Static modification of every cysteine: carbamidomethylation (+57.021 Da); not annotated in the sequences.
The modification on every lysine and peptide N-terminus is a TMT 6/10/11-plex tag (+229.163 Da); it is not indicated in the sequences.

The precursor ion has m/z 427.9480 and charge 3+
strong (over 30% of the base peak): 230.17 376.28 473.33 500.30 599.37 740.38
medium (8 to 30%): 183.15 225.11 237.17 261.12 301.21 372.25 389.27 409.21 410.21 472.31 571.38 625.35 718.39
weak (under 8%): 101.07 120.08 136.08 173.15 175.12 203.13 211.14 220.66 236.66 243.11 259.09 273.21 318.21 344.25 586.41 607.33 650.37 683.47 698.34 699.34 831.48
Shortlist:
#1 AAQVPLPK (firm)
Mods: only the fixed ones | Molecular formula: C54[13C]8H106N12[15N]2O14 | Cleavages seen: 7 of 7 | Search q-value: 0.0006 | Taxon: Cupriavidus necator | Precursor neutral mass: 1280.822 Da | Peptide ends: one end was not made by the enzyme
Fragment assignments: 101.07: imm. Q, 183.15: int(PL-CO), 211.14: int(PL), 230.17: intact tag, 237.17: y2++, 273.21: a1+, 301.21: b1+, 344.25: a2+, 372.25: b2+, 376.28: y1+, 472.31: a3+, 473.33: y2+, 500.30: b3+, 571.38: a4+, 586.41: y3+, 599.37: b4+, 683.47: y4+

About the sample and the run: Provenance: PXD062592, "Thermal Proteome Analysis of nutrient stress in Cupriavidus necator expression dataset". Sample from Cupriavidus necator H16. Cells lysed in urea or heated over a 30–100 °C gradient then lysed; tryptic digestion, TMT-10plex labelling for thermal profiling; nano-LC C18, 300 min gradient; Q Exactive positive mode, top-12 DDA HCD; MaxQuant search. The sample: strain: H16; material: cells. The protease used was trypsin. Measured on Q Exactive. Fragment m/z values are singly charged equivalents where a charge could be assigned, and as recorded otherwise.